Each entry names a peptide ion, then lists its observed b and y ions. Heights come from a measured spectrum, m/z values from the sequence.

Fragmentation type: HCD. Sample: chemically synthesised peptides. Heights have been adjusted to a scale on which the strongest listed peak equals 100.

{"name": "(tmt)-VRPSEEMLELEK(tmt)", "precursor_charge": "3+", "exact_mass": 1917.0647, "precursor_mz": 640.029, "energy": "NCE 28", "mass": [376.276, 399.737, 464.258, 505.318, 529.779, 586.321, 618.402, 650.842, 707.384, 747.445], "i": [75, 25, 50, 100, 75, 100, 50, 100, 25, 25], "annotation": ["y1", "b5²⁺", "b6²⁺", "y2", "b7²⁺", "b8²⁺", "y3", "b9²⁺", "b10²⁺", "y4"]}

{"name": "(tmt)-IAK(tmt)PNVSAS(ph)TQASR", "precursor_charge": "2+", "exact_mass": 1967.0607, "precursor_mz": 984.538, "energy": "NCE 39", "mass": [175.119, 262.151, 333.188, 343.254, 414.291, 461.247, 562.294, 584.876, 620.395, 771.549, 982.645, 1168.745, 1239.782], "i": [31, 8, 12, 48, 33, 9, 31, 9, 3, 100, 10, 8, 3], "annotation": ["y1", "y2", "y3", "b1", "b2", "y4", "y5", "b7²⁺", "b8²⁺", "b3", "b5", "b7", "b8"]}

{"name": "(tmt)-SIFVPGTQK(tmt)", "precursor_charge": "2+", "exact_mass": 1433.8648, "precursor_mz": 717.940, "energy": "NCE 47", "mass": [317.202, 376.276, 430.286, 504.334, 577.355, 605.382, 662.403, 676.423, 759.456], "i": [100, 30, 88, 9, 58, 8, 9, 9, 30], "annotation": ["b1", "y1", "b2", "y2", "b3", "y3", "y4", "b4", "y5"]}

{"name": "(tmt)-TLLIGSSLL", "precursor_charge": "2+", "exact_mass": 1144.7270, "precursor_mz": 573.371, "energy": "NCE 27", "mass": [132.102, 245.186, 332.218, 444.302, 557.386, 670.470, 727.492, 814.524, 815.524, 901.556, 1014.640], "i": [11, 34, 6, 6, 60, 67, 26, 29, 10, 100, 16], "annotation": ["y1", "y2", "y3", "b2", "b3", "b4", "b5", "b6", "y8", "b7", "b8"]}

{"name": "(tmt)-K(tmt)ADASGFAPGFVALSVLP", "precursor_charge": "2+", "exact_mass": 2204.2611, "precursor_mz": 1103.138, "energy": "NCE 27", "mass": [229.155, 754.419, 773.492, 803.953, 839.472, 896.014, 931.561, 939.530, 988.583, 989.064, 999.587, 1045.606, 1135.651, 1206.688, 1507.831, 1606.899], "i": [6, 19, 8, 57, 83, 100, 2, 70, 4, 40, 4, 96, 6, 32, 2, 2], "annotation": ["y2", "b11²⁺", "b3", "b12²⁺", "b13²⁺", "b14²⁺", "b5", "b15²⁺", "b6", "b16²⁺", "y10", "b17²⁺", "b7", "b8", "b11", "b12"]}

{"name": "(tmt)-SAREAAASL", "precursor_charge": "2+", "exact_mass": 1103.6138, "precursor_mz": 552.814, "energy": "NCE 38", "mass": [132.102, 219.134, 290.171, 317.202, 337.195, 372.714, 388.239, 408.232, 443.751, 487.267, 673.383, 717.389, 744.420, 788.426, 815.457, 886.494, 973.526], "i": [36, 97, 6, 9, 30, 19, 8, 49, 78, 100, 4, 4, 3, 12, 15, 22, 7], "annotation": ["y1", "y2", "y3", "b1", "b4²⁺", "b5²⁺", "b2", "b6²⁺", "b7²⁺", "b8²⁺", "b4", "y7", "b5", "y8", "b6", "b7", "b8"]}

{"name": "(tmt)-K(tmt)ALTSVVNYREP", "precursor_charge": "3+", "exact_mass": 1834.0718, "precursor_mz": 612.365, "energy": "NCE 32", "mass": [116.071, 294.218, 329.736, 386.278, 401.214, 436.802, 480.318, 529.852, 564.278, 579.387, 587.428, 636.408, 678.321, 717.940, 777.389, 876.457, 963.489, 1064.537, 1177.621, 1248.658], "i": [36, 30, 47, 100, 6, 59, 72, 84, 14, 72, 11, 64, 29, 13, 43, 13, 22, 37, 10, 9], "annotation": ["y1", "b1²⁺", "b2²⁺", "b3²⁺", "y3", "b4²⁺", "b5²⁺", "b6²⁺", "y4", "b7²⁺", "b1", "b8²⁺", "y5", "b9²⁺", "y6", "y7", "y8", "y9", "y10", "y11"]}

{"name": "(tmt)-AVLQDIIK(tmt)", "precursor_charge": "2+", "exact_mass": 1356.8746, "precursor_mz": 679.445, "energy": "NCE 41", "mass": [301.207, 376.276, 400.276, 489.360, 513.360, 602.444, 641.418, 717.471, 756.445, 845.529, 869.529, 958.613, 982.613, 1057.682], "i": [93, 62, 76, 33, 35, 37, 17, 19, 100, 14, 23, 15, 9, 7], "annotation": ["b1", "y1", "b2", "y2", "b3", "y3", "b4", "y4", "b5", "y5", "b6", "y6", "b7", "y7"]}

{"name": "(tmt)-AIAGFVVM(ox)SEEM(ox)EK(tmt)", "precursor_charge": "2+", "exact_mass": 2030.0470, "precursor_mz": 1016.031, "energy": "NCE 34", "mass": [301.207, 376.276, 414.291, 485.328, 505.318, 542.350, 652.354, 689.418, 781.396, 788.487, 887.555, 910.439, 997.471, 1034.591, 1121.623, 1144.506, 1243.575, 1250.665, 1342.643, 1379.708, 1546.733], "i": [93, 59, 100, 75, 22, 45, 10, 75, 9, 68, 43, 7, 11, 6, 2, 5, 3, 3, 2, 2, 2], "annotation": ["b1", "y1", "b2", "b3", "y2", "b4", "y3", "b5", "y4", "b6", "b7", "y5", "y6", "b8", "b9", "y7", "y8", "b10", "y9", "b11", "y11"]}

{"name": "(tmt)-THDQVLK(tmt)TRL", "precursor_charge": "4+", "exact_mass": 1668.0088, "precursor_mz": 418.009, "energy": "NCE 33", "mass": [132.102, 234.642, 288.203, 292.156, 331.218, 356.185, 373.758, 389.251, 405.719, 427.596, 430.300, 446.940, 461.278, 468.277, 479.834, 543.863, 583.304, 601.377, 711.362], "i": [2, 66, 2, 66, 29, 61, 50, 10, 11, 6, 100, 7, 1, 32, 93, 68, 30, 54, 5], "annotation": ["y1", "b2²⁺", "y2", "b3²⁺", "b1", "b4²⁺", "y4²⁺", "y3", "b5²⁺", "b7³⁺", "y5²⁺", "y9³⁺", "b8³⁺", "b2", "y6²⁺", "y7²⁺", "b3", "y8²⁺", "b4"]}

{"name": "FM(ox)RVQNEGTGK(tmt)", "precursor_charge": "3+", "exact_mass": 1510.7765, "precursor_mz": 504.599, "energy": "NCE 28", "mass": [267.676, 295.111, 296.187, 339.673, 376.276, 396.695, 417.730, 433.297, 451.212, 461.216, 489.727, 534.345, 540.251, 550.281, 591.366, 609.344, 678.339, 682.861, 720.409, 792.382, 834.452, 921.425, 978.446], "i": [12, 3, 3, 8, 17, 18, 2, 100, 6, 39, 16, 38, 6, 11, 72, 12, 21, 7, 6, 11, 4, 9, 7], "annotation": ["y3²⁺", "b2", "y4²⁺", "b5²⁺", "y1", "b6²⁺", "y6²⁺", "y2", "b3", "b7²⁺", "b8²⁺", "y3", "b9²⁺", "b4", "y4", "y9²⁺", "b5", "y10²⁺", "y5", "b6", "y6", "b7", "b8"]}

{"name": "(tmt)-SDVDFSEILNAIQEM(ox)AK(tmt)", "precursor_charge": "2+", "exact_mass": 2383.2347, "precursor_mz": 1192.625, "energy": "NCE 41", "mass": [317.202, 376.276, 432.229, 447.313, 531.298, 594.348, 646.325, 793.393, 880.425, 1009.468, 1122.552, 1235.636, 1349.679, 1420.716], "i": [14, 32, 84, 19, 14, 2, 100, 24, 23, 65, 25, 11, 11, 5], "annotation": ["b1", "y1", "b2", "y2", "b3", "y3", "b4", "b5", "b6", "b7", "b8", "b9", "b10", "b11"]}

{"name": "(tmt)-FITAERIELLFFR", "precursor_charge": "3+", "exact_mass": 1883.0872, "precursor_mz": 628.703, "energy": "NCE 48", "mass": [175.119, 322.187, 377.239, 469.256, 474.279, 490.323, 530.821, 547.329, 582.340, 591.370, 595.343, 651.885, 662.407, 695.424, 697.893, 708.427, 754.435, 791.450, 824.466, 937.551, 947.551, 1189.678], "i": [100, 19, 78, 17, 17, 59, 3, 12, 22, 45, 41, 8, 26, 25, 2, 2, 2, 20, 19, 14, 4, 2], "annotation": ["y1", "y2", "b1", "y3", "b6²⁺", "b2", "b7²⁺", "y8²⁺", "y4", "b3", "b8²⁺", "b9²⁺", "b4", "y5", "y11²⁺", "b10²⁺", "y12²⁺", "b5", "y6", "y7", "b6", "b8"]}

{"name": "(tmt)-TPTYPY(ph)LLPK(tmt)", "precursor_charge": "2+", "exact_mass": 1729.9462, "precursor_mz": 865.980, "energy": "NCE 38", "mass": [331.218, 376.276, 473.328, 520.293, 529.318, 586.413, 601.825, 692.382, 699.497, 700.875, 942.526, 1032.464, 1039.579, 1145.548, 1202.642, 1258.632, 1400.743], "i": [46, 10, 100, 14, 16, 13, 3, 25, 5, 1, 2, 2, 16, 3, 3, 4, 3], "annotation": ["b1", "y1", "y2", "y6²⁺", "b3", "y3", "y7²⁺", "b4", "y4", "y9²⁺", "y5", "b6", "y6", "b7", "y7", "b8", "y9"]}